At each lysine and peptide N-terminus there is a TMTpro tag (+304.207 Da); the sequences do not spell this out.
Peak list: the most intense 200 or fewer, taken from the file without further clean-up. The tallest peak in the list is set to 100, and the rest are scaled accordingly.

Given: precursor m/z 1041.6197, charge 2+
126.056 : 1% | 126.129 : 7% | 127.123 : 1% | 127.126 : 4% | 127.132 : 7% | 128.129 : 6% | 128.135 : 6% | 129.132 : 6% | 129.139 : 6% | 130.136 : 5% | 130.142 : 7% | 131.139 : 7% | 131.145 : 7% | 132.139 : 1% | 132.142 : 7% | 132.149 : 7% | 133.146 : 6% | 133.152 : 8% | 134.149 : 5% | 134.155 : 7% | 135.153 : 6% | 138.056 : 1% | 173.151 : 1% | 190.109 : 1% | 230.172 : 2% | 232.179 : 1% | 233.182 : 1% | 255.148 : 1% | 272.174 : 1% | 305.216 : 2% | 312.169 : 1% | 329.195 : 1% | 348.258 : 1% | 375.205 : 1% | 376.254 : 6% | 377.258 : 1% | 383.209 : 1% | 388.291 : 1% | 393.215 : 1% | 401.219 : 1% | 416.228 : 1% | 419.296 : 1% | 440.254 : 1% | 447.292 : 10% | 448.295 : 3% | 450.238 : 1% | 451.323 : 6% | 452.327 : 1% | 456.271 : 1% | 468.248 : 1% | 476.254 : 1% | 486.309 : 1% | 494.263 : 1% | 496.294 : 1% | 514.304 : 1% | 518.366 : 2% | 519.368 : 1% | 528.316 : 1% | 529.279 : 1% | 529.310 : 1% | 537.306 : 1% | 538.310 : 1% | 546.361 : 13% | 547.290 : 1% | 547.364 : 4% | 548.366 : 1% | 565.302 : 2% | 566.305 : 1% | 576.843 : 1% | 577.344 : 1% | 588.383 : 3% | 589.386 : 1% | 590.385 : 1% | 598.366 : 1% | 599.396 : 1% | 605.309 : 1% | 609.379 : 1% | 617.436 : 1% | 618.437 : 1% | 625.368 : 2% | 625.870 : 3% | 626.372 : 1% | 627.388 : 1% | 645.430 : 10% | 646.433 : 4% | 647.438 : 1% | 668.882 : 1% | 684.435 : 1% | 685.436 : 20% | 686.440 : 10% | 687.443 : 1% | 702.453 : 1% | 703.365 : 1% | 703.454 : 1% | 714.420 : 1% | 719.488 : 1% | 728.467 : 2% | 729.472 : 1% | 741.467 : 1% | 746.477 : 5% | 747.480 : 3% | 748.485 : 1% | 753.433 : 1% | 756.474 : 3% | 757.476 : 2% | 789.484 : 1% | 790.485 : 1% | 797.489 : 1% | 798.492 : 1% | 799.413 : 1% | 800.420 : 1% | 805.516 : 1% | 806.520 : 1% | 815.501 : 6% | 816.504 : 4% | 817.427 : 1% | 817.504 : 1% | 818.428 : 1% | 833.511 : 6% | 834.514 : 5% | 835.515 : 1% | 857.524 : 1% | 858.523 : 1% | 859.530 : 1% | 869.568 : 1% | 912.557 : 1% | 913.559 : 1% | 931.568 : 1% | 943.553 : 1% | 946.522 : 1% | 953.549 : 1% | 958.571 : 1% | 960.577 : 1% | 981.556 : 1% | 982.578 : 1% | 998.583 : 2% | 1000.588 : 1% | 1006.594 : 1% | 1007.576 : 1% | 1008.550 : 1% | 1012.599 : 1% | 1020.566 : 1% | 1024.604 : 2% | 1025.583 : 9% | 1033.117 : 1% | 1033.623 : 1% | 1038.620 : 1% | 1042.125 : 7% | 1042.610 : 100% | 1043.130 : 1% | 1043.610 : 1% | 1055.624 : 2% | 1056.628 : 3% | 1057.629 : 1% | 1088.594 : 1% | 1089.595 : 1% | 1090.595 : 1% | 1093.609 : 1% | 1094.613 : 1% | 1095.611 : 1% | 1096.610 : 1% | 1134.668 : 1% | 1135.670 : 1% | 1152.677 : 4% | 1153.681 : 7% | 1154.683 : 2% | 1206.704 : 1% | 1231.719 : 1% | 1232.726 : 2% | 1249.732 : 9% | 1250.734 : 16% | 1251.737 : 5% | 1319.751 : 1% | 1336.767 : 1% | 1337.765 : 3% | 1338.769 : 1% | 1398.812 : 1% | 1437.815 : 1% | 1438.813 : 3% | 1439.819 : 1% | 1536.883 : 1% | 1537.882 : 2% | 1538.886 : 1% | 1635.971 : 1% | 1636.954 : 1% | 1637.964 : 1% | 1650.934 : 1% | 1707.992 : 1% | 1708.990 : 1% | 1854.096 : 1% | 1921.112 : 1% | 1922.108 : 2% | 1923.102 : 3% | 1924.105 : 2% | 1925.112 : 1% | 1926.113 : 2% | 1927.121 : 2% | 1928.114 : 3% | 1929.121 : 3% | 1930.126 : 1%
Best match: AAVVTSPPPTTAPHK
Posterior probability: 0.99
Modified residues: only the fixed ones
Formula: C82[13C]14H158N20[15N]4O26
Calculated mass: 2081.2130 Da
Precursor mass error: +5.7 ppm
Explained intensity: 55%
Backbone bonds with an ion: 14 of 14
Protein's organism: Mus musculus
Measured neutral mass: 2081.225 Da
Order not fixed by the main ion series: none
Peak labels: tag reporter (126.129); tag reporter (127.123); tag reporter (127.126); tag reporter (127.132); tag reporter (128.129); tag reporter (128.135); tag reporter (129.132); tag reporter (129.139); tag reporter (130.136); tag reporter (130.142); tag reporter (131.139); tag reporter (131.145); tag reporter (132.139); tag reporter (132.142); tag reporter (132.149); tag reporter (133.146); tag reporter (133.152); tag reporter (134.149); tag reporter (134.155); tag reporter (135.153); tag ion (305.216); a1 (348.258); b1 (376.254); b1 M+1 (377.258); int. PPPT (393.215); a2 (419.296); b2 (447.292); b2 M+1 (448.295); y1 (451.323); y1 M+1 (452.327); int. PPTTA (468.248); int. PPPTT (494.263); a3 (518.366); a3 M+1 (519.368); y7(2+) (528.316); b3 (546.361); b3 M+1 (547.364); b3 M+2 (548.366); int. PPPTTA (565.302); int. PPPTTA M+1 (566.305); y8(2+) (576.843); y2 (588.383); y2 M+1 (589.386); y2 M+2 (590.385); int. PTTAPH (605.309); a4 (617.436); a4 M+1 (618.437); y9(2+) (625.368); b4 (645.430); b4 M+1 (646.433); b4 M+2 (647.438); y10(2+) (668.882); y3 (685.436); y3 M+1 (686.440); y3 M+2 (687.443); b5-H2O (728.467); b5-H2O M+1 (729.472); b5 (746.477); b5 M+1 (747.480); b5 M+2 (748.485); y4 (756.474); y4 M+1 (757.476); a6 (805.516); a6 M+1 (806.520); b6-H2O (815.501); b6-H2O M+1 (816.504); b6-H2O M+2 (817.504); b6 (833.511); b6 M+1 (834.514); b6 M+2 (835.515); y5 (857.524); y5 M+1 (858.523); y5 M+2 (859.530); b7-H2O (912.557); b7-H2O M+1 (913.559); y6 (958.571); precursor-NH3(2+) (1033.117); precursor-NH3(2+) M+1 (1033.623); y7 (1055.624); y8-H2O (1134.668); y8-H2O M+1 (1135.670); y8 (1152.677); y9-H2O (1231.719); y9 (1249.732); y10 (1336.767); y11 (1437.815); y12 (1536.883)

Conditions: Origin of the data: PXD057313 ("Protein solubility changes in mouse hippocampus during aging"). In terms of species, the sample is from Mus musculus. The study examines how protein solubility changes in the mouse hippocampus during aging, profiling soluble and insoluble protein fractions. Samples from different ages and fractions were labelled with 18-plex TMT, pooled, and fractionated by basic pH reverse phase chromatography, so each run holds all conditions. Proteins were subjected to digestion with trypsin. Spectra from Orbitrap Exploris 480, fragmentation method HCD.